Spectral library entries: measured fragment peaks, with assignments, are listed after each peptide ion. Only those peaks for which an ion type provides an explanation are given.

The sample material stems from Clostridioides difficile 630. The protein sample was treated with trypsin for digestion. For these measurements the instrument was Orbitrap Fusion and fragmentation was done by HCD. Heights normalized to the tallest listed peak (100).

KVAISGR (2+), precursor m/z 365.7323
158.092 17 y(1)-NH3
171.113 6 VA internal
175.119 22 y(1)
183.113 4 IS-H2O internal
200.175 5 a(2)
201.123 4 IS internal
210.160 4 b(2)-H2O
211.143 4 b(2)-NH3
215.113 11 y(2)-NH3
232.140 7 y(2)
299.207 5 b(3)
302.145 28 y(3)-NH3
319.171 10 y(3)
432.256 17 y(4)
485.285 5 y(5)-H2O
503.294 100 y(5)
602.362 52 y(6)
Probability: 99%

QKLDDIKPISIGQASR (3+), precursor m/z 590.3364
175.119 6 y(1)
183.113 11 IS-H2O internal
183.149 28 PI-CO internal
201.124 6 IS internal
211.144 8 PI internal
222.124 7 y(4)-H2O++
226.155 12 KP internal
239.150 20 b(2)-H2O
240.133 19 b(2)-NH3
298.177 7 PIS internal
344.145 20 LDD internal
353.218 8 b(3)-NH3
461.251 10 y(4)
464.763 13 y(9)++
468.245 9 b(4)-NH3
518.268 49 y(5)
528.812 9 y(10)++
582.288 16 b(5)-H2O
583.277 14 b(5)-NH3
631.353 22 y(6)
695.371 16 b(6)-H2O
700.377 7 y(13)++
718.384 86 y(7)
823.470 7 b(7)-H2O
831.468 21 y(8)
911.498 7 y(9)-NH3
928.521 100 y(9)
1056.610 6 y(10)
Probability: 99%

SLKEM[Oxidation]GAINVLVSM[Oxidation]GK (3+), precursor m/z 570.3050
147.112 8 y(1)
173.128 33 a(2)
185.165 14 VL-CO internal
186.123 25 y(2)-H2O
201.123 19 b(2)
204.134 12 y(2)
213.160 10 VL internal
287.171 11 y(3)-CH4SO
327.200 10 INV internal
351.170 11 y(3)
367.181 9 b(7)++
374.205 43 y(4)-CH4SO
438.202 66 y(4)
473.271 46 y(5)-CH4SO
537.269 100 y(5)
586.358 43 y(6)-CH4SO
650.354 72 y(6)
662.319 11 b(6)
733.357 24 b(7)
749.423 11 y(7)
799.468 9 y(8)-CH4SO
846.435 21 b(8)
863.470 15 y(8)
960.484 19 b(9)
Probability: 99%

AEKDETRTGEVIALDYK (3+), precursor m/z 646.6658
147.113 30 y(1)
173.092 31 a(2)
185.129 8 IA internal
201.087 14 b(2)
292.165 13 y(2)-H2O
300.156 9 ALD internal
310.176 100 y(2)
425.203 15 y(3)
538.288 8 y(4)
559.261 12 b(10)++
579.973 7 y(15)+++
608.796 18 b(11)++
609.322 23 y(5)
665.339 10 b(12)++
683.374 12 y(12)++
700.852 7 b(13)++
722.408 10 y(6)
747.893 14 y(13)++
805.408 41 y(14)++
869.457 21 y(15)++
1117.516 8 b(10)
1216.583 9 b(11)
Probability: 99%